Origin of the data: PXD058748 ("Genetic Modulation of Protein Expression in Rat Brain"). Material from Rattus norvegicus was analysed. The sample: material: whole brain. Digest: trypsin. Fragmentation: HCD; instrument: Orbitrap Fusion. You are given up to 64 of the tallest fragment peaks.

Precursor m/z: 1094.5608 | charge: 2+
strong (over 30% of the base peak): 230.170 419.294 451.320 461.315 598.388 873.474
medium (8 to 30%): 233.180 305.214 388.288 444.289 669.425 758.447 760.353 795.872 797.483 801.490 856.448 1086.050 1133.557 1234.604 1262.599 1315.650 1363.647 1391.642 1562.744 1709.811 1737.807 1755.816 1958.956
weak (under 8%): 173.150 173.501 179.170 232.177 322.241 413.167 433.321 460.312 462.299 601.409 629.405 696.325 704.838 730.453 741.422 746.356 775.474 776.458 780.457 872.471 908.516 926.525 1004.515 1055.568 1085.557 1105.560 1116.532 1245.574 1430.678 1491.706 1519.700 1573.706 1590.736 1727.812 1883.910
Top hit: (tmtpro)-RPAEDMEEEQAFK(tmtpro) (confidence 99%)
Modifications: a TMTpro tag on the N-terminus and a TMTpro tag on K13
Formula: C82[13C]14H152N20[15N]4O31S
Calculated monoisotopic mass: 2187.1127 Da
Intensity explained: 74%
Backbone bonds with an ion: 11 of 12
Precursor neutral mass: 2187.107 Da
Stretches of unproven order: P2-A3
Peaks accounted for:
- 305.214: cleaved tag
- 413.167: internal PAED
- 433.321: a1
- 451.320: y1
- 461.315: b1
- 598.388: y2
- 601.409: a3
- 629.405: b3
- 669.425: y3
- 696.325: b9++
- 730.453: a4
- 741.422: b4-NH3
- 758.447: b4
- 760.353: b10++
- 780.457: y4-NH3
- 795.872: b11++
- 797.483: y4
- 856.448: b5-NH3
- 873.474: b5
- 908.516: y5-H2O
- 926.525: y5
- 1004.515: b6
- 1055.568: y6
- 1085.557: prec-H2O++
- 1086.050: prec-NH3++
- 1105.560: a7
- 1116.532: b7-NH3
- 1133.557: b7
- 1234.604: a8
- 1245.574: b8-NH3
- 1262.599: b8
- 1315.650: y8
- 1363.647: a9
- 1391.642: b9
- 1430.678: y9
- 1491.706: a10
- 1519.700: b10
- 1562.744: a11
- 1573.706: b11-NH3
- 1590.736: b11
- 1709.811: y12-H2O
- 1727.812: y12
- 1737.807: b12